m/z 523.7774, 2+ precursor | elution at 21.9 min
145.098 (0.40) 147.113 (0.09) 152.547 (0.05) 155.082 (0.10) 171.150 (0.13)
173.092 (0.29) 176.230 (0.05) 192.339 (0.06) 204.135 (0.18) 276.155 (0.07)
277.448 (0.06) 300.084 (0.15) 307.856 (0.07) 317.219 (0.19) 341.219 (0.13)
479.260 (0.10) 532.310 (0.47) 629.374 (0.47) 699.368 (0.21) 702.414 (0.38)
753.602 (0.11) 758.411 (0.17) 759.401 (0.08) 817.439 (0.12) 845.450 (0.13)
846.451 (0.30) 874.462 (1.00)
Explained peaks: 147.113: y1 +K, 204.135: y2 +G, 317.219: y3 +L, 532.310: y5 +SQ, 702.414: y7 +GL, 817.439: y8 +D, 874.462: y9 +G, 173.092: b2 +AT, 479.260: y10-H2O++, 155.082: b2-H2O, 145.098: a2
Leading candidate: ATGDGLSQLGK (confidence 0.99)
Molecular formula: C43H75N13O17 | Theoretical neutral mass: 1045.5404 Da | Precursor error: -0.1 ppm | Matched intensity: 60% | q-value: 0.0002

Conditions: The sample was obtained from Arabidopsis thaliana. Digestion enzyme: trypsin.